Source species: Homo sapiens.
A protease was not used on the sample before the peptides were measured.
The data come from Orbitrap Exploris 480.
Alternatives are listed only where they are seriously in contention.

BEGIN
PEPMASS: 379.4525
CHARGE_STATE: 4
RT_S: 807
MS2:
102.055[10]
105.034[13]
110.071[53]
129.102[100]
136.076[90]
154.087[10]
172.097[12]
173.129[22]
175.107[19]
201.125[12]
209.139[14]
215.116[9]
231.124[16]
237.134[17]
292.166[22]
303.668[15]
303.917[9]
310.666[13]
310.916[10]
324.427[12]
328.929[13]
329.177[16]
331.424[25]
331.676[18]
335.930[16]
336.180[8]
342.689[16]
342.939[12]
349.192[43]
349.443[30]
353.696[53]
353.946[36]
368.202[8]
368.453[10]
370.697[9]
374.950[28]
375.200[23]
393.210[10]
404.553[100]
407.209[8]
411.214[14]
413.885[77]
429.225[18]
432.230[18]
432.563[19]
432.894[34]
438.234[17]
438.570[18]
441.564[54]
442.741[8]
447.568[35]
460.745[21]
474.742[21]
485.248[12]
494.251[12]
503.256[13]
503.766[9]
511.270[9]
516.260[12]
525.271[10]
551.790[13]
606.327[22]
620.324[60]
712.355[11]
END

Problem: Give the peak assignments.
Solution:
- 175.107: y2 +VG
- 494.251: y9++
- 292.166: b2 +YK
- 429.225: b3 +H
- 215.116: b3++
- 551.790: b9++
- 368.202: b9+++
- 620.324: b10++ +H
- 413.885: b10+++
- 447.568: b11+++ +T
- 485.248: y9-H2O++
- 411.214: b3-H2O
- 511.270: b4-NH3
- 374.950: p-H2O++++
- 375.200: p-NH3++++
- 110.071: imm(H)
- 136.076: imm(Y)

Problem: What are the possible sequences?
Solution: YKHVASPRYHTVG (confidence 0.99)

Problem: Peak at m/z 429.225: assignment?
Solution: The peak at m/z 429.225 is assigned to b3, which represents the first 3 residues (YKH), charge 1+.

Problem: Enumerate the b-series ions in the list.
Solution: b2, b3, b9, b10 and b11.

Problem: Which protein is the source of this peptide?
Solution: Neuropeptide W (NPW, Q8N729), residues 34 to 46.

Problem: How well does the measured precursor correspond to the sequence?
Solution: The calculated m/z is 379.4520, so the error is +1.3 ppm.